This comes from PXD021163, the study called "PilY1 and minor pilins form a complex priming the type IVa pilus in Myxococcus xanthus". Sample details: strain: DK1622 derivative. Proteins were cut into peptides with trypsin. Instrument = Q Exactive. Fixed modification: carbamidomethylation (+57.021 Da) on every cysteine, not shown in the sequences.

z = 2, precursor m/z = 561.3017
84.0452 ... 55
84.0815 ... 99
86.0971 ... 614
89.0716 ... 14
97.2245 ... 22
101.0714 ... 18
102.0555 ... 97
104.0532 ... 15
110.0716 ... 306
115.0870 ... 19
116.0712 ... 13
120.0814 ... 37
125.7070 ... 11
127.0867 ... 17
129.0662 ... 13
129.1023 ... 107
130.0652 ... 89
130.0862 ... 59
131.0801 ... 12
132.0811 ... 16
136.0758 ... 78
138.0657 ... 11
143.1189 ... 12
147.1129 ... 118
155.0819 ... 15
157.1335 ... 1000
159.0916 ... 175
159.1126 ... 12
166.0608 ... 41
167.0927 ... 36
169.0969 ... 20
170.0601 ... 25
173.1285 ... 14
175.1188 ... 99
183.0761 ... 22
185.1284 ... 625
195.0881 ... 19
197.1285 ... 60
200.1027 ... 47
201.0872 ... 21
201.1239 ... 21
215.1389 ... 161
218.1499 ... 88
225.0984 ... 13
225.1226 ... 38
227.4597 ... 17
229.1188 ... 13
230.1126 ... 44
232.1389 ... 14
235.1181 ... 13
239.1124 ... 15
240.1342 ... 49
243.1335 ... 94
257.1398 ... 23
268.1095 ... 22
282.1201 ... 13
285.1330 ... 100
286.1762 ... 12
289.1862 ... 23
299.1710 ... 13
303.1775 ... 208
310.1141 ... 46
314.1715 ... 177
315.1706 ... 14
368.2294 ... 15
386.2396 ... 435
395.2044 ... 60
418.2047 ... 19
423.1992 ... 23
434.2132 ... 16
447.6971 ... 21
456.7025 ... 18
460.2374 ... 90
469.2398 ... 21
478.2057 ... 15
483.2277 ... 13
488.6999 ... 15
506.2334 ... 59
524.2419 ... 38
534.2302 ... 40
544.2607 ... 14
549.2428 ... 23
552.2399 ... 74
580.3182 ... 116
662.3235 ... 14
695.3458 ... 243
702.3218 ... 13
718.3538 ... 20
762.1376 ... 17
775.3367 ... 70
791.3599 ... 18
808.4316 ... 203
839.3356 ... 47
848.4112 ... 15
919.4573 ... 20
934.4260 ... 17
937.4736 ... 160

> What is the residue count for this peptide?
It contains 11 residues.

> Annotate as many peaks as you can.
imm(E-18) (84.0452), imm(K-17) (84.0815), imm(L/I) (86.0971), imm(E) (102.0555), imm(H) (110.0716), y1-18 (129.1023), y1-17 (130.0862), y1 (147.1129), a2 (157.1335), internal GH-28 (167.0927), internal PA (169.0969), b2 (185.1284), internal GH (195.0881), y2-17 (201.1239), internal LE-28 (215.1389), y2 (218.1499), internal LE-18 (225.1226), internal ID (229.1188), internal HP (235.1181), internal PAA (240.1342), internal LE (243.1335), a3 (286.1762), y3 (289.1862), internal DGH (310.1141), b3 (314.1715), y4-18 (368.2294), y4 (386.2396), internal IDGH (423.1992), y9-18^2 (460.2374), y9^2 (469.2398), y6 (580.3182), y7 (695.3458), b7-18 (718.3538), y8 (808.4316), y9-18 (919.4573), y9 (937.4736)

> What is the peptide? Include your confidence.
ALEIDGHPAAK, probability 0.99